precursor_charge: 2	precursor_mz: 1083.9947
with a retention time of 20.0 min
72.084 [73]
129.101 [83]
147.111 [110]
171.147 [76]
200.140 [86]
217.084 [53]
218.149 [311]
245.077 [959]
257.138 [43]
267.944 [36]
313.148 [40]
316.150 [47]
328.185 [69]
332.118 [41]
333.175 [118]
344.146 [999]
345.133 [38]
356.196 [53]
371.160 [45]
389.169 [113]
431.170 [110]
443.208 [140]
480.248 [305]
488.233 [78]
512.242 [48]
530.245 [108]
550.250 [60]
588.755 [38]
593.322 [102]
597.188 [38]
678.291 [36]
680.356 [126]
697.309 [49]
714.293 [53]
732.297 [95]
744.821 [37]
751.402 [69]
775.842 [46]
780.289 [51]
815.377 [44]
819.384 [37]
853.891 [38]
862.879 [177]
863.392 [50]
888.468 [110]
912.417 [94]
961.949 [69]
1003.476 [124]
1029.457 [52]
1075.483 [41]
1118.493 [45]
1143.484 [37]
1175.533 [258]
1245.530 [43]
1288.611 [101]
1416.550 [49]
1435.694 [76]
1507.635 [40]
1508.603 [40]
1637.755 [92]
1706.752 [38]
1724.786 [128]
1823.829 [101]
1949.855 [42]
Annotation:
72.084: immonium V
129.101: y1-H2O
147.111: y1
200.140: y2-H2O
217.084: a2
218.149: y2
245.077: b2
316.150: a3
328.185: EVV internal
333.175: y3
344.146: b3
389.169: VSSD internal
443.208: b4
480.248: y4
512.242: b5-H2O
530.245: b5
593.322: y5
680.356: y6
714.293: b7-H2O
732.297: b7
751.402: y7
775.842: y14++
819.384: y15++
853.891: y16-H2O++
862.879: y16++
863.392: y16++ isotope
888.468: y8
912.417: y17++
961.949: y18++
1003.476: y9
1075.483: precursor-NH3++
1118.493: y10
1175.533: y11
1288.611: y12
1416.550: b13
1435.694: y13
1637.755: y15
1706.752: y16-H2O
1724.786: y16
1823.829: y17
1949.855: b18
Call: DEVVSSDFIGDDHASIFDAK
Certainty: 0.99
Modified residues: none
Elemental formula: C94H139N23O36
Calculated monoisotopic mass: 2165.9753 Da
Error: -0.2 ppm
Intensity explained: 84%
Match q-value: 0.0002
Protein match: Glyceraldehyde-3-phosphate dehydrogenase (410122, A0A088AHC8)
Location: 276-295
Termini: one end was not made by the enzyme
Order not shown by the fragments: D1-E2

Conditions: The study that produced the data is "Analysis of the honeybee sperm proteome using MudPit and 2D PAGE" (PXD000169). The sample comes from Apis mellifera. Conditions of this sample: material: sperm; time: adult male, 2-3 weeks after emergence; method: MudPIT, strong cation exchange then C18, Agilent QTOF. The digestion used trypsin.